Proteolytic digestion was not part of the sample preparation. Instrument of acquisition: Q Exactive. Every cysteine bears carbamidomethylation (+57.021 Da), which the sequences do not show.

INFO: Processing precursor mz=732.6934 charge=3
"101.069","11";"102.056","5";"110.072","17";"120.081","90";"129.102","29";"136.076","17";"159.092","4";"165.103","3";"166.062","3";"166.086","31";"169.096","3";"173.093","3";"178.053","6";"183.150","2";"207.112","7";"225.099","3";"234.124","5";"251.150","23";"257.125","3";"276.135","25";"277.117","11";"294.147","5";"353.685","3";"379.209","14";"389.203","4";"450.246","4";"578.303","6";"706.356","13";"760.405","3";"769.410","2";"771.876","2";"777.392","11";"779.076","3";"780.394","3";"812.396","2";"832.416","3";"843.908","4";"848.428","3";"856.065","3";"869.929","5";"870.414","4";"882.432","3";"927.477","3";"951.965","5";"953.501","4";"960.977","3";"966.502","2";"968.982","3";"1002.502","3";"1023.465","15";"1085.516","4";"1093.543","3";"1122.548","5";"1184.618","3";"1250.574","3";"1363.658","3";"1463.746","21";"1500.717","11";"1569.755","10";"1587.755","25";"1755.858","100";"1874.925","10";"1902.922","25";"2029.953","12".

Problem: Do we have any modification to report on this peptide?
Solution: Nope.

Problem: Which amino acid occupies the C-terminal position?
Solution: Phenylalanine, written F.

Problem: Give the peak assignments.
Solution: 1755.858 -> b(16)+, 120.081 -> immonium F, 166.086 -> y(1)+, 276.135 -> y(2)-H2O+, 1902.922 -> b(17)+, 1587.755 -> b(14)+, 251.150 -> b(2)+, 110.072 -> immonium H, 1023.465 -> b(9)+, 379.209 -> b(3)+, 706.356 -> b(6)+, 277.117 -> y(2)-NH3+, 777.392 -> b(7)+, 1500.717 -> b(13)+, 1874.925 -> a(17)+, 1569.755 -> b(14)-H2O+, 578.303 -> b(5)+, 951.965 -> b(17)++, 869.929 -> b(16)-NH3++, 294.147 -> y(2)+, 1122.548 -> b(10)+, 450.246 -> b(4)+, 389.203 -> b(7)++, 353.685 -> b(6)++, 257.125 -> int(QQ), 169.096 -> int(PA), 225.099 -> int(HS), 1363.658 -> b(12)+, 1250.574 -> b(11)+

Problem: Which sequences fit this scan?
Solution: IHQAQQAMDVQLHSPAFQF
Chance of being right: 99%
Runners-up: n/a

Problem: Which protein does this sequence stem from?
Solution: Clusterin (Clu, Q06890), residues 250 to 268.

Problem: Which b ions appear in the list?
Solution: b2, b3, b4, b5, b6, b7, b9, b10, b11, b12, b13, b14, b16 and b17.